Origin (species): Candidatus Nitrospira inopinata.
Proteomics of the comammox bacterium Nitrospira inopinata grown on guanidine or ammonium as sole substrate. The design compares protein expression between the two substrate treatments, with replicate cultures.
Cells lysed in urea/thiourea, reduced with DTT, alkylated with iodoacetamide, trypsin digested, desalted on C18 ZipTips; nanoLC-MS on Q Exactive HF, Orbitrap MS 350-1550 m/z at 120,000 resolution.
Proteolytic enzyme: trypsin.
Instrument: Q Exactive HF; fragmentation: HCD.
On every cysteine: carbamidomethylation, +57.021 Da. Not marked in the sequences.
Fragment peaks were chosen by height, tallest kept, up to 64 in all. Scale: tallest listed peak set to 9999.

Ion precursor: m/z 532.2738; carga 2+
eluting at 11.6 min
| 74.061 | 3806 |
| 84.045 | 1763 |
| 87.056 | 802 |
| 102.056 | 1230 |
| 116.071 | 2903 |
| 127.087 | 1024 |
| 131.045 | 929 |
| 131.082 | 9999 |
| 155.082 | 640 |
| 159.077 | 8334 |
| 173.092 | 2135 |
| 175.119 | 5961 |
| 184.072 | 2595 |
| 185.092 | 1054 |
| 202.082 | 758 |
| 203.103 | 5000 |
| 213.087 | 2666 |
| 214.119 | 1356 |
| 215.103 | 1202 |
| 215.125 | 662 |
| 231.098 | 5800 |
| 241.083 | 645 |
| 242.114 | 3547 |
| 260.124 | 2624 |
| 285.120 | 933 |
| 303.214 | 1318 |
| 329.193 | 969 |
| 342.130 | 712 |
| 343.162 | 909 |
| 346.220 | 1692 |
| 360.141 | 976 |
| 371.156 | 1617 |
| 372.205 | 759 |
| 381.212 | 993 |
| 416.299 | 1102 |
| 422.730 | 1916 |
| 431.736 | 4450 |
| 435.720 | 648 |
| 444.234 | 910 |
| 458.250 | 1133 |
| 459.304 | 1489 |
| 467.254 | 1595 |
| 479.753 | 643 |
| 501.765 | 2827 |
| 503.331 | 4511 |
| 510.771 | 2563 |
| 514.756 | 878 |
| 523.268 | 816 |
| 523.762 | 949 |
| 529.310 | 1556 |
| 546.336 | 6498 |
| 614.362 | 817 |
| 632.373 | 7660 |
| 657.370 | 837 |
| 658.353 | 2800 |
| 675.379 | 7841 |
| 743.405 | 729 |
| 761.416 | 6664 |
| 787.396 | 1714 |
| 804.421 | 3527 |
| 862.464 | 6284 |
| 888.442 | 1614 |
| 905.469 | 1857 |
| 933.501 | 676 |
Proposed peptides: no peptide assigned